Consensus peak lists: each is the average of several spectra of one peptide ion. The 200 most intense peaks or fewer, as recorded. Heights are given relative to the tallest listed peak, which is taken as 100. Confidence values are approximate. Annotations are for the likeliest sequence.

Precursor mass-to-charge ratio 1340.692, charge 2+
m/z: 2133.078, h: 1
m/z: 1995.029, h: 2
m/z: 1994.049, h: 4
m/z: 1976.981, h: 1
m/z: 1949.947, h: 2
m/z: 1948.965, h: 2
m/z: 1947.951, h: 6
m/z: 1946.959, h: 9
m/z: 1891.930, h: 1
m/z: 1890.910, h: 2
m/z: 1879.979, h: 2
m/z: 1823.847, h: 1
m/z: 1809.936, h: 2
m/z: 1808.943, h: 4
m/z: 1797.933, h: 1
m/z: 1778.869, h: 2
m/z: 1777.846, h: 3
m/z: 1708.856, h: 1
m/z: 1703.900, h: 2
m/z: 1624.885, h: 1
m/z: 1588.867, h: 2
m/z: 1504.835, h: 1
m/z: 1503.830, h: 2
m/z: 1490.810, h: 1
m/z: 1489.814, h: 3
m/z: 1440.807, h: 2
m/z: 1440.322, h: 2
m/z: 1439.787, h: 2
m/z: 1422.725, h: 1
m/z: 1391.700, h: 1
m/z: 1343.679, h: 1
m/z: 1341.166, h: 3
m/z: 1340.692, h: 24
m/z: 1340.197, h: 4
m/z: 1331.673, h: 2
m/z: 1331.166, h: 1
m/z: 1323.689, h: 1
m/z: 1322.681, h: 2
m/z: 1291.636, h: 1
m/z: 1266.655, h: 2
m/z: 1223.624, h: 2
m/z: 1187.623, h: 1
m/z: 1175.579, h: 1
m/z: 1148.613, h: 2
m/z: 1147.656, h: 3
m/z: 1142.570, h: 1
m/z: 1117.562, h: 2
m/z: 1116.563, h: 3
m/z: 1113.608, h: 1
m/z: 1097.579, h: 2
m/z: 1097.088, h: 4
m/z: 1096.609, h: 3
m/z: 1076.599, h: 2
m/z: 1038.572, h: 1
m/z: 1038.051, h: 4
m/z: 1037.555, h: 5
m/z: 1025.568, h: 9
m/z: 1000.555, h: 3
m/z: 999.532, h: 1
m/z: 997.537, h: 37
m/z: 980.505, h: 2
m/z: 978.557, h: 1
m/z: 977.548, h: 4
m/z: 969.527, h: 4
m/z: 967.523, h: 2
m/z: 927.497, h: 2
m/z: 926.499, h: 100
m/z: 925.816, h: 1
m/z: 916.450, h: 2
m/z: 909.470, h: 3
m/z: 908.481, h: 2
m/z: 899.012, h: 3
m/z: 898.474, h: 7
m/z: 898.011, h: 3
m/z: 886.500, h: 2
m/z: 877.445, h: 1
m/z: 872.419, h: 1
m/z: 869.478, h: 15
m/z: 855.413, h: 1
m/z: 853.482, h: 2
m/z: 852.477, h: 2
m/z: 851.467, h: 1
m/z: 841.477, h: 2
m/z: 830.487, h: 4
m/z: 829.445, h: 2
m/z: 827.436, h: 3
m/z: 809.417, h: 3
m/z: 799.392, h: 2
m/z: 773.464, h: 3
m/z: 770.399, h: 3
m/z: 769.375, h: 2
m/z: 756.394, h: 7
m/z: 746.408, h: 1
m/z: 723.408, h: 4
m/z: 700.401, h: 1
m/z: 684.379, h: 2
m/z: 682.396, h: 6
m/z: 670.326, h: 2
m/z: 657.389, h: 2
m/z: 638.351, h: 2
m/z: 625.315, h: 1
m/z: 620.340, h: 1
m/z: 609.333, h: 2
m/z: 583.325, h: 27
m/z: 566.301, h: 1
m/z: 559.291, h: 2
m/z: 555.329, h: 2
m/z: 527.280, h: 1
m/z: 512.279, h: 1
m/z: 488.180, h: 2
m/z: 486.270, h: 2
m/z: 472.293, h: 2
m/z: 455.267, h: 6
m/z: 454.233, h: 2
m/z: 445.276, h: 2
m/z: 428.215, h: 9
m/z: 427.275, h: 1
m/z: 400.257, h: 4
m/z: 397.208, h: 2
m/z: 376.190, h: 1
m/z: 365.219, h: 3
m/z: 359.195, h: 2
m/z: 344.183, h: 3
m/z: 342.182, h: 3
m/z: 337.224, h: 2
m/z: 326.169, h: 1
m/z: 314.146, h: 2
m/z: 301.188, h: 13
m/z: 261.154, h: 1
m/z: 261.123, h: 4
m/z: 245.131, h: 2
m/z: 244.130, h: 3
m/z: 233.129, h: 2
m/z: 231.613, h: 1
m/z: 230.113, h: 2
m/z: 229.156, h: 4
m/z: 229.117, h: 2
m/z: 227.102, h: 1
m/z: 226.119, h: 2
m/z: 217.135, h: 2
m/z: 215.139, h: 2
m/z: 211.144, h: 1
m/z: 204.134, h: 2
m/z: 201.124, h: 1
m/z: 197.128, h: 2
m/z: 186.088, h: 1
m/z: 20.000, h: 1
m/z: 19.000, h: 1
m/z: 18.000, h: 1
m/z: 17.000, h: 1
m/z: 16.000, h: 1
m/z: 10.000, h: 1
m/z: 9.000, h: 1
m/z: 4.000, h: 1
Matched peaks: y(2) +GK at 204.13 | y(3) +P at 301.19 | y(4) +V at 400.26 | y(7) +PLY at 773.46 | y(8) +G at 830.49 | y(9) +F at 977.55 | y(10) +V at 1076.60 | y(11) +A at 1147.66 | y(14) +NDI at 1489.81 | y(15) +V at 1588.87 | y(17) +GY at 1808.94 | y(18) +A at 1879.98 | y(19) +N at 1994.05 | y(19)²⁺ at 997.54 | b(2) +AN at 186.09 | b(3) +Q at 314.15 | b(8) at 872.42 | y(19)-NH3 at 1976.98 | b(6)-NH3 at 670.33 | b(8)-NH3 at 855.41 | b(18)-NH3 at 1890.91 | p²⁺ at 1340.69 | internal PYINA at 559.29 | y(9) M+1 at 978.56 | y(14) M+1 at 1490.81 | y(17) M+1 at 1809.94 | b(18)-NH3 M+1 at 1891.93 | y(19) M+1 at 1995.03
ID: ANQPYINAGYVNDIAVFGPLYVPGK (prob. 0.99)
PTMs: none; Molecular formula: C126H186N30O35; Intensity explained: 24%; Bond coverage: 15 of 24; Order not shown by the fragments: A1-N2, P4-I6, G9-Y10, N12-I14, P19-Y21, G24-K25

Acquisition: Species: Escherichia coli. Method used for fragmentation: HCD.